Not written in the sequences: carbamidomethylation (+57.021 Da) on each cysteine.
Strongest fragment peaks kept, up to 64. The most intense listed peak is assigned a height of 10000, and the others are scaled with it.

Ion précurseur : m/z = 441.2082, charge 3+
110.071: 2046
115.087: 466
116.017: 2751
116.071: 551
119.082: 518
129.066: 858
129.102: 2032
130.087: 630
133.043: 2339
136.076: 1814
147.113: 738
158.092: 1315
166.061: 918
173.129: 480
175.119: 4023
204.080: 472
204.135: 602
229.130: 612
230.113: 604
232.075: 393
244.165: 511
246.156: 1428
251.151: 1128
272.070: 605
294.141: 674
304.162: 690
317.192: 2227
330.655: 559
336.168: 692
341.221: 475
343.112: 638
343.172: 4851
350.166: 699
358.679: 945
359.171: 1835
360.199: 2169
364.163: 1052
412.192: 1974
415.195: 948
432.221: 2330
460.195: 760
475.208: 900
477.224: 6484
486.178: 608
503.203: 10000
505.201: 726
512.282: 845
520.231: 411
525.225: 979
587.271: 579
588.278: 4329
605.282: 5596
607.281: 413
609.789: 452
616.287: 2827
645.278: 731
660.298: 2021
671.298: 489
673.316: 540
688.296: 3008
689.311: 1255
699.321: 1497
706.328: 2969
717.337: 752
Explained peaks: 175.12 is y1, 246.16 is y2, 317.19 is y3, 477.22 is y4, 605.28 is y5, 706.33 is y6, 343.17 is b3, 503.20 is b4, 616.29 is b5, 717.34 is b6, 359.17 is b6++, 158.09 is y1-NH3, 229.13 is y2-NH3, 460.20 is y4-NH3, 486.18 is b4-NH3, 699.32 is b6-H2O, 350.17 is b6-H2O++, 475.21 is a4, 204.08 is int(CA-CO), 230.11 is int(TQ), 232.08 is int(CA), 133.04 is imm(C(cam))
Peptide call: RADCLTQCAAR - 0.99
Formula: C50H88N20O18S2
Matched intensity: 53%
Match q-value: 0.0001
From protein: Prolyl 3-hydroxylase 3 (P3H3, Q8IVL6)
Taxon: Homo sapiens
Stretches of unproven order: R1-D3

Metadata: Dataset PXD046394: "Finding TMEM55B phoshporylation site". Sample organism: Homo sapiens. Sample conditions: strain: U2OS; material: cells; genotype: TMEM55B wild type-GFP expression (adenovirus); extract: GFP pull-down, gel band, chymotrypsin digest. The instrument was Orbitrap Fusion Lumos, and the fragmentation method was HCD.